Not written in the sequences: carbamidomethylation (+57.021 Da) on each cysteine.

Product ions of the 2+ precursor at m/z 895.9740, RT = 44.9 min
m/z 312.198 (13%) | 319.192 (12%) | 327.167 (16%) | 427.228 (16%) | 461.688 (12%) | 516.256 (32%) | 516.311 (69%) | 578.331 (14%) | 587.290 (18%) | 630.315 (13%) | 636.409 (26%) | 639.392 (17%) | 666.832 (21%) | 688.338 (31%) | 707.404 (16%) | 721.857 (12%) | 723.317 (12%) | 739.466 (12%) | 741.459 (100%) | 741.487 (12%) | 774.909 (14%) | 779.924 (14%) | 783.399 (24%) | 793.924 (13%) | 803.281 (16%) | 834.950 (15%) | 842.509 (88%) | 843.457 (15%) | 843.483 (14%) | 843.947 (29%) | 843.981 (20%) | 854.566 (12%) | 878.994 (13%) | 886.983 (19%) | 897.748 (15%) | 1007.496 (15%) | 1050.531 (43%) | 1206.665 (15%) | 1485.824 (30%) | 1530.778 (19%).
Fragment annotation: 516.311 [y5], 741.459 [y7 +PK], 842.509 [y8 +T], 516.256 [b4], 587.290 [b5 +A], 688.338 [b6 +T], 793.924 [b14++], 843.457 [b15++ +V], 834.950 [b15-NH3++], 886.983 [precursor-H2O++]
Hits: {"LICEATNFTPKPITVS": "99%"}
Monoisotopic mass: 1789.9284 Da | Mass error: +2.8 ppm | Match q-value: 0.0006 | Observed mass: 1789.933 Da | Termini: one end was not made by the enzyme | Order not shown by the fragments: L1-E4, N7-F8, P10-K11, P12-T14

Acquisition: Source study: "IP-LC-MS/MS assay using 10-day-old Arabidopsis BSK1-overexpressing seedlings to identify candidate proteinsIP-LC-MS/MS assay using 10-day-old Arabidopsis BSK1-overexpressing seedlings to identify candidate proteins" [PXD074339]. Sample source (organism): Arabidopsis thaliana. Recorded for this sample: material: seedlings; time: 10 days; extract: anti-GFP immunoprecipitation. Digested with trypsin. Instrument: timsTOF Pro; fragmentation: CID.